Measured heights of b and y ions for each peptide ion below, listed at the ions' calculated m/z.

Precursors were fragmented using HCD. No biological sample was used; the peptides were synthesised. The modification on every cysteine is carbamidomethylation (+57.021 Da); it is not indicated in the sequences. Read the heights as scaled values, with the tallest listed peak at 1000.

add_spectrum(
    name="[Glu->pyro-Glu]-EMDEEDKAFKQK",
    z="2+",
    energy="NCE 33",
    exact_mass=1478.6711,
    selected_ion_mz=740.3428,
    m_z=[147.1128, 243.0798, 275.1714, 358.1067, 375.2371, 403.2664, 432.7505, 487.1493, 497.2718, 550.3348, 561.7931, 616.1919, 619.3066, 621.3719, 667.2901, 731.2189, 749.4669, 859.3138, 864.4938, 930.3510, 993.5364, 1077.4193, 1122.5790, 1205.5143, 1237.6060, 1333.5729],
    h=[800, 420, 880, 1000, 100, 590, 140, 570, 220, 520, 470, 280, 250, 710, 490, 110, 530, 50, 540, 780, 280, 460, 40, 380, 70, 190],
    ann=["y1", "b2", "y2", "b3", "y6^2+", "y3", "y7^2+", "b4", "y8^2+", "y4", "y9^2+", "b5", "y10^2+", "y5", "b11^2+", "b6", "y6", "b7", "y7", "b8", "y8", "b9", "y9", "b10", "y10", "b11"]
)

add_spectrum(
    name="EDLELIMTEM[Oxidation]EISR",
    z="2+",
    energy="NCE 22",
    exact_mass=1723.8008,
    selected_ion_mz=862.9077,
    m_z=[175.1190, 245.0768, 262.1510, 358.1609, 375.2350, 487.2035, 504.2776, 600.2875, 619.8096, 651.3130, 684.3309, 713.3716, 740.8729, 780.3557, 844.4121, 881.4033, 945.4598, 1012.4438, 1125.5278, 1221.5377, 1238.6119, 1350.5803, 1367.6545, 1463.6644],
    h=[47, 47, 188, 82, 35, 177, 47, 412, 12, 106, 24, 424, 47, 177, 200, 459, 71, 1000, 424, 24, 188, 35, 47, 47],
    ann=["y1", "b2", "y2", "b3", "y3", "b4", "y4", "b5", "y10^2+", "y5", "y11^2+", "b6", "y12^2+", "y6", "b7", "y7", "b8", "y8", "y9", "b10", "y10", "b11", "y11", "b12"]
)

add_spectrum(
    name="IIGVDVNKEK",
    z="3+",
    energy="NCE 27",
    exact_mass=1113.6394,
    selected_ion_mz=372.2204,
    m_z=[147.1128, 227.1754, 259.6503, 276.1554, 284.1969, 309.1845, 366.6980, 404.2504, 416.2322, 444.7429, 498.2922, 501.2849, 518.2933, 617.3617, 732.3887, 831.4570, 888.4785],
    h=[120, 190, 10, 80, 20, 90, 330, 110, 230, 1000, 10, 340, 270, 210, 750, 60, 230],
    ann=["y1", "b2", "y4^2+", "y2", "b3", "y5^2+", "y6^2+", "y3", "y7^2+", "y8^2+", "b5", "y9^2+", "y4", "y5", "y6", "y7", "y8"]
)

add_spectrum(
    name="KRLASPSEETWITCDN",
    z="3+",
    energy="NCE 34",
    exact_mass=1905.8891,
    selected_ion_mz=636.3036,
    m_z=[133.0608, 248.0877, 278.6819, 285.2033, 327.2083, 370.7243, 398.2874, 408.1183, 435.2456, 469.3245, 499.7669, 509.1660, 550.2908, 556.3566, 622.2501, 643.3304, 699.8724, 740.4413, 750.3963, 830.4116, 869.4839, 887.9250, 998.5266, 1099.5742, 1285.6536],
    h=[1000, 530, 10, 40, 40, 40, 20, 360, 110, 100, 220, 200, 460, 160, 20, 540, 200, 50, 70, 30, 140, 30, 160, 200, 100],
    ann=["y1", "y2", "b5^2+", "b2", "b6^2+", "b7^2+", "b3", "y3", "b8^2+", "b4", "b9^2+", "y4", "b10^2+", "b5", "y5", "b11^2+", "b12^2+", "b7", "b13^2+", "b14^2+", "b8", "b15^2+", "b9", "b10", "b11"]
)

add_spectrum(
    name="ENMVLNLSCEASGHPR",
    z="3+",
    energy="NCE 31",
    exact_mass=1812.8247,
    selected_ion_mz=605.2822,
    m_z=[175.1190, 244.0928, 272.1717, 277.1457, 312.6642, 375.1333, 377.1855, 409.2306, 457.2009, 466.2521, 474.2017, 500.7169, 553.2841, 557.2589, 587.2858, 614.2804, 624.3212, 670.8224, 701.3287, 720.3566, 753.3638, 785.8769, 913.3945, 1000.4265, 1113.5106, 1227.5535, 1340.6376],
    h=[160, 670, 800, 50, 30, 320, 20, 120, 230, 270, 90, 380, 530, 270, 30, 520, 570, 740, 20, 200, 500, 70, 590, 1000, 250, 120, 50],
    ann=["y1", "b2", "y2", "y5^2+", "y6^2+", "b3", "y7^2+", "y3", "y8^2+", "y4", "b4", "y9^2+", "y5", "y10^2+", "b5", "y11^2+", "y6", "y12^2+", "b6", "y13^2+", "y7", "y14^2+", "y8", "y9", "y10", "y11", "y12"]
)

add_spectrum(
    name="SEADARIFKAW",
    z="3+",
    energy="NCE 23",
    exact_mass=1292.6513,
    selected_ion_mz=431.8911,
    m_z=[205.0972, 217.0819, 276.1343, 288.1190, 403.1460, 446.2636, 503.7771, 539.2957, 603.8170],
    h=[30, 190, 30, 10, 10, 230, 80, 1000, 140],
    ann=["y1", "b2", "y2", "b3", "b4", "y7^2+", "y8^2+", "y9^2+", "y10^2+"]
)

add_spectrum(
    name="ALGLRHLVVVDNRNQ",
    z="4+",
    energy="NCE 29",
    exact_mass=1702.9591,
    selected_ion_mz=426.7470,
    m_z=[147.0764, 185.1284, 242.1499, 261.1194, 324.7007, 381.2427, 417.2205, 430.7769, 480.3111, 481.9563, 511.3351, 519.9706, 529.8453, 531.2634, 587.3588, 646.2903, 648.3940, 745.3588, 761.4781, 844.4272, 860.5465, 959.6149],
    h=[80, 100, 30, 40, 120, 680, 110, 1000, 500, 80, 30, 70, 50, 170, 60, 110, 320, 20, 160, 20, 130, 30],
    ann=["y1", "b2", "b3", "y2", "b6^2+", "b7^2+", "y3", "b8^2+", "b9^2+", "b13^3+", "b5", "b14^3+", "b10^2+", "y4", "b11^2+", "y5", "b6", "y6", "b7", "y7", "b8", "b9"]
)

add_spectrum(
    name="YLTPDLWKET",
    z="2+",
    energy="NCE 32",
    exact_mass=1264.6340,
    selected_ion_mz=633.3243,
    m_z=[120.0655, 277.1547, 377.2031, 378.2024, 444.7267, 495.2505, 563.2824, 676.3665, 791.3934, 888.4462, 889.4454, 989.4938, 1102.5779, 1146.5830],
    h=[80, 1000, 310, 270, 350, 140, 210, 140, 110, 740, 210, 400, 40, 20],
    ann=["y1", "b2", "y3", "b3", "y7^2+", "y8^2+", "y4", "y5", "y6", "y7", "b7", "y8", "y9", "b9"]
)